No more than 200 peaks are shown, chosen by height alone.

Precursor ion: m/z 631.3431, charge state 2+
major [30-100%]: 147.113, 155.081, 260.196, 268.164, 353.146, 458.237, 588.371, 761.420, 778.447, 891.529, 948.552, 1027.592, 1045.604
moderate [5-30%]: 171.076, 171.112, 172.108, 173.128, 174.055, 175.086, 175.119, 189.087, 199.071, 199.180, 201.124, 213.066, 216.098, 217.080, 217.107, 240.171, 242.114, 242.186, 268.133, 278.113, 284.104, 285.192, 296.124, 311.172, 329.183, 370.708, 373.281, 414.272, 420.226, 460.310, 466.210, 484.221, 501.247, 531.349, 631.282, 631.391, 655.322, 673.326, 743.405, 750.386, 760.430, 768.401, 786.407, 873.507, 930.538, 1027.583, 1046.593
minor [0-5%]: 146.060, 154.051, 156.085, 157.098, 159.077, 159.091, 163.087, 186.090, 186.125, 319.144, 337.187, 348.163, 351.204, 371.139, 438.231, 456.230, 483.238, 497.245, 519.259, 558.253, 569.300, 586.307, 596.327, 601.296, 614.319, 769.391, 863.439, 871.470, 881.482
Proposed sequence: ESPGLW(kyn)GASILK
How sure: probable, 90%
Other candidates: n/a
Molecular formula: C57H92N14O18 | Mass error: +0.2 ppm | Measured neutral mass: 1260.672 Da | Residues whose order the peaks leave open: E1-S2
Peak identities: 147.11 y1, 155.08 int PG, 156.09 int PG isotope, 159.08 int AS, 159.09 W immonium, 171.11 int GL, 173.13 int SI-CO, 189.09 a2, 199.07 b2-H2O, 201.12 int SI, 216.10 int GAS, 217.08 b2, 242.11 int SPG, 242.19 y2-H2O, 260.20 y2, 268.16 int PGL, 296.12 b3-H2O, 329.18 int GASI, 353.15 b4-H2O, 373.28 y3, 458.24 int PGLW(kyn), 460.31 y4, 531.35 y5, 588.37 y6, 760.43 y7-H2O, 761.42 y7-NH3, 778.45 y7, 891.53 y8, 930.54 y9-H2O, 948.55 y9, 1027.59 y10-H2O, 1045.60 y10

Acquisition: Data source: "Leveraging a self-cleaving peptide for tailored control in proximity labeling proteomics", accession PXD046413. Derived from Homo sapiens. Sample details: material: cells; extract: streptavidin pull-down of biotinylated proteins. Digestion protease: trypsin. MS/MS acquired on Q Exactive HF. Fragment m/z values are singly charged equivalents where a charge could be assigned, and as recorded otherwise.